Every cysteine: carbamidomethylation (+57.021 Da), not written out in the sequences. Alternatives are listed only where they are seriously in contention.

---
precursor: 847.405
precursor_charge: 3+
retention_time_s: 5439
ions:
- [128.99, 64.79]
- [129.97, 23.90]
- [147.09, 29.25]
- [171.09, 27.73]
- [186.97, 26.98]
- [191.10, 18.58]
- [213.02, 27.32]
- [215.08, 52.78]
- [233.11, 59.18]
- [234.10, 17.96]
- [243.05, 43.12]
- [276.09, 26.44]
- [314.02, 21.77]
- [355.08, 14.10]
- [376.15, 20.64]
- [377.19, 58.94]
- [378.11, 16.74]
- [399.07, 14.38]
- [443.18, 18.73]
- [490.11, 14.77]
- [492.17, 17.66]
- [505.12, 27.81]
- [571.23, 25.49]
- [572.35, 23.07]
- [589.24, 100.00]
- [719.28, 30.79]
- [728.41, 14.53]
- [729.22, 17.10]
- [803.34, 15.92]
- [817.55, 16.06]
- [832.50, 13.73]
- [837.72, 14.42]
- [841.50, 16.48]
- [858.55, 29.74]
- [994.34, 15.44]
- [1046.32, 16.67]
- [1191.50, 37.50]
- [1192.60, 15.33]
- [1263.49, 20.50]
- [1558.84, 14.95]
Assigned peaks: {"589.24": "y5", "128.99": "y1-H2O", "233.11": "a2", "377.19": "y3", "243.05": "b2-H2O", "1191.50": "y10", "147.09": "y1", "505.12": "b4", "276.09": "y2", "571.23": "y5-H2O or b9^2+", "376.15": "b3", "492.17": "y4", "729.22": "b6-NH3", "378.11": "y3 M+1", "841.50": "prec-H2O^3+", "803.34": "y7", "994.34": "b8", "1192.60": "y10 M+1", "728.41": "b6-H2O"}
Call: (ac)-AFDEKLFTFHADICTLPDTEK
Est. probability: 85%
Modified residues: acetylation on the N-terminus | Monoisotopic mass: 2539.1941 Da | Share of listed intensity explained: 58% | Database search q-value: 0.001 | Observed mass: 2539.193 Da | Residues the ladder does not order: A1-D3, K5-T8, F9-A11, D12-C14, T15-L16

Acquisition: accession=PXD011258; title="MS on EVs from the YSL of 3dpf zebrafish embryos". Biological source: Danio rerio. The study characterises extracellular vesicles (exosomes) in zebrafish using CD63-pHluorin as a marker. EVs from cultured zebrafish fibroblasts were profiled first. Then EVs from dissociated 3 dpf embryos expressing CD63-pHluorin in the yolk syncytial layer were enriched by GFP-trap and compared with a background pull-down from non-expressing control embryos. The protease here was trypsin. Run on LTQ Orbitrap, fragmented with HCD. Low-resolution MS/MS; allow 0.5 m/z on fragment masses.